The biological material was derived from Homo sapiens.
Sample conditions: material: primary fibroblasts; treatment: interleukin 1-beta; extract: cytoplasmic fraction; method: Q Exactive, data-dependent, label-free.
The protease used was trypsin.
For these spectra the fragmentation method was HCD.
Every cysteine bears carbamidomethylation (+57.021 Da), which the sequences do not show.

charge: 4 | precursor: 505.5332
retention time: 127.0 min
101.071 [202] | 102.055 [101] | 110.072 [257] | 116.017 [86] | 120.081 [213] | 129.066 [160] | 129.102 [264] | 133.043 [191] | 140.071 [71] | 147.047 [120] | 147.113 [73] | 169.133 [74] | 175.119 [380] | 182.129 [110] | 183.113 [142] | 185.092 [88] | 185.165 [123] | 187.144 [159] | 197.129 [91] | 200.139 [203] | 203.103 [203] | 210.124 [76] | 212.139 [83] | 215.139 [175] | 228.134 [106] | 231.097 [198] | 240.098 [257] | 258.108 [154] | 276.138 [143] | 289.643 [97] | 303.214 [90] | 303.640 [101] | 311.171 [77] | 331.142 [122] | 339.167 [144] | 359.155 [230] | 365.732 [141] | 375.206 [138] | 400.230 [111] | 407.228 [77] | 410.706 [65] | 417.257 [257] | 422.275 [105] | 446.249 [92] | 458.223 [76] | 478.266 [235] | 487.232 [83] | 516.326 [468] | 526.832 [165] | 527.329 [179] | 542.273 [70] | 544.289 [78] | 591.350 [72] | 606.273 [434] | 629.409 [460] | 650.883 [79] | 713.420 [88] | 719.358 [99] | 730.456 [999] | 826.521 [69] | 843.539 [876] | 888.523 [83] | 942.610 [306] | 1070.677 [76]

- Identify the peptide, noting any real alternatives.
  M[Oxidation]KVACITEQVLTLVNKR
Match confidence: 99%

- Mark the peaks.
  immonium Q 101.071; immonium E 102.055; immonium C(cam) 133.043; y1 175.119; IT-CO internal 187.144; IT-H2O internal 197.129; QV-CO internal 200.139; TE-CO internal 203.103; b2-CH4SO 212.139; IT internal 215.139; QV internal 228.134; TE internal 231.097; EQ-H2O internal 240.098; EQ internal 258.108; b2 276.138; y2 303.214; b5++ 303.640; VAC internal 331.142; TEQ internal 359.155; y6++ 365.732; b3 375.206; y3-NH3 400.230; b7++ 410.706; y3 417.257; y7++ 422.275; TEQV internal 458.223; y4 516.326; y9-H2O++ 526.832; y9-NH3++ 527.329; b5-CH4SO 542.273; y10-H2O++ 591.350; b5 606.273; y5 629.409; y11++ 650.883; b6 719.358; y6 730.456; y7-NH3 826.521; y7 843.539; y8 942.610; y9 1070.677